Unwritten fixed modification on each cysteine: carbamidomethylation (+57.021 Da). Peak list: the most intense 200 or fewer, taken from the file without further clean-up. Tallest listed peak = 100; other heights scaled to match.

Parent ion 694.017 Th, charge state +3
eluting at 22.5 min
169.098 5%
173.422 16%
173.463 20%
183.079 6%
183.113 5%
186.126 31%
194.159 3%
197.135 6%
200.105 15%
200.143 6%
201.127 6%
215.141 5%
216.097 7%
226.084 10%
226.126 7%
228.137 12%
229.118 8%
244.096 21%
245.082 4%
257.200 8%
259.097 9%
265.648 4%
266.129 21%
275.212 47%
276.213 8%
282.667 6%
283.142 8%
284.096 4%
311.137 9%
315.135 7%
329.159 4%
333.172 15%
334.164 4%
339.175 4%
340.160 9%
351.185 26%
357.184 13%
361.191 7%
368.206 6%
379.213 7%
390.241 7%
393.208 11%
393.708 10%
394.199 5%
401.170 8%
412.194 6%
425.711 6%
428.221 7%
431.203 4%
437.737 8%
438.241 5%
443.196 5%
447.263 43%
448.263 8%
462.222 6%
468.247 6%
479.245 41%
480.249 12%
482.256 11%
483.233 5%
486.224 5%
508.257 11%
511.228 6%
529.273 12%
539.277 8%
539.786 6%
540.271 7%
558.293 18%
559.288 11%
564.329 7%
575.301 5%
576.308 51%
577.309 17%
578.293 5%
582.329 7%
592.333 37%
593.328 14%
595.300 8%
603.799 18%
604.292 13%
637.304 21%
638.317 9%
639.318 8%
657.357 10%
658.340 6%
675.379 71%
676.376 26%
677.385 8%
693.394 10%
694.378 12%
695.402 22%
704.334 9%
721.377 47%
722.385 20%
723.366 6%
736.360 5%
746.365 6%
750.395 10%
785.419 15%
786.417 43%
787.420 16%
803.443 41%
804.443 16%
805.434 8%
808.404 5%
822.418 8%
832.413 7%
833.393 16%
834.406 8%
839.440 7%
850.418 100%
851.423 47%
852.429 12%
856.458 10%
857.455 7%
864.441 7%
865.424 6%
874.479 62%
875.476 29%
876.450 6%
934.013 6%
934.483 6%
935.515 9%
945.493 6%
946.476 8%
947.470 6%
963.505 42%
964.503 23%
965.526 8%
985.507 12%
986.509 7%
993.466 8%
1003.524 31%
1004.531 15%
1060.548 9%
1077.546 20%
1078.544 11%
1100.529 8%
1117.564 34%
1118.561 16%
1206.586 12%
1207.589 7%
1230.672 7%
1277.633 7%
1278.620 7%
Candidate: NVHQLEELNEAQVEGDKK
Estimated confidence: 0.99
Theoretical neutral mass: 2079.0233 Da
Observed mass: 2079.029 Da
Order not fixed by the main ion series: N1-H3
Identified fragments:
m/z 275.212: y2
m/z 390.241: y3
m/z 447.263: y4
m/z 576.308: y5
m/z 675.379: y6
m/z 803.443: y7
m/z 874.479: y8
m/z 437.737: y8(2+)
m/z 1003.524: y9
m/z 1117.564: y10
m/z 559.288: y10(2+)
m/z 351.185: b3
m/z 479.245: b4
m/z 592.333: b5
m/z 721.377: b6
m/z 361.191: b6(2+)
m/z 850.418: b7
m/z 425.711: b7(2+)
m/z 963.505: b8
m/z 482.256: b8(2+)
m/z 1077.546: b9
m/z 539.277: b9(2+)
m/z 1206.586: b10
m/z 603.799: b10(2+)
m/z 1277.633: b11
m/z 257.200: y2-H2O
m/z 558.293: y5-H2O
m/z 785.419: y7-H2O
m/z 786.417: y7-NH3
m/z 856.458: y8-H2O
m/z 985.507: y9-H2O
m/z 1100.529: y10-NH3
m/z 736.360: y13-NH3(2+)
m/z 333.172: b3-H2O
m/z 462.222: b4-NH3
m/z 575.301: b5-NH3
m/z 832.413: b7-H2O
m/z 833.393: b7-NH3
m/z 945.493: b8-H2O
m/z 946.476: b8-NH3
m/z 808.404: b14-H2O(2+)
m/z 186.126: a2
m/z 935.515: a8
m/z 200.105: int(AQ)
m/z 200.143: int(LN-CO)
m/z 226.084: int(NE-H2O)
m/z 228.137: int(LN)
m/z 244.096: int(NE)
m/z 259.097: int(EE)
m/z 266.129: int(HQ)
m/z 315.135: int(NEA)
m/z 357.184: int(ELN)
m/z 379.213: int(HQL)
m/z 401.170: int(VEGD)
m/z 428.221: int(LNEA)
m/z 443.196: int(NEAQ)
m/z 486.224: int(EELN)
m/z 508.257: int(HQLE)
m/z 276.213: y2 M+1
m/z 438.241: y8(2+) M+1
m/z 448.263: y4 M+1
m/z 480.249: b4 M+1
m/z 577.309: y5 M+1
m/z 676.376: y6 M+1
m/z 677.385: y6 M+2
m/z 722.385: b6 M+1
m/z 787.420: y7-NH3 M+1
m/z 804.443: y7 M+1
m/z 851.423: b7 M+1
m/z 852.429: b7 M+2
m/z 857.455: y8-H2O M+1
m/z 875.476: y8 M+1
m/z 964.503: b8 M+1
m/z 986.509: y9-H2O M+1
m/z 1004.531: y9 M+1
m/z 1078.544: b9 M+1
m/z 1118.561: y10 M+1
m/z 1207.589: b10 M+1

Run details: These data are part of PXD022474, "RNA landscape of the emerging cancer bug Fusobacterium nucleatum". Sample species: Fusobacterium nucleatum subsp. nucleatum ATCC 23726. Sample conditions: strain: ATCC 23726. The protease here was trypsin. Spectra from Orbitrap Fusion, fragmentation method HCD.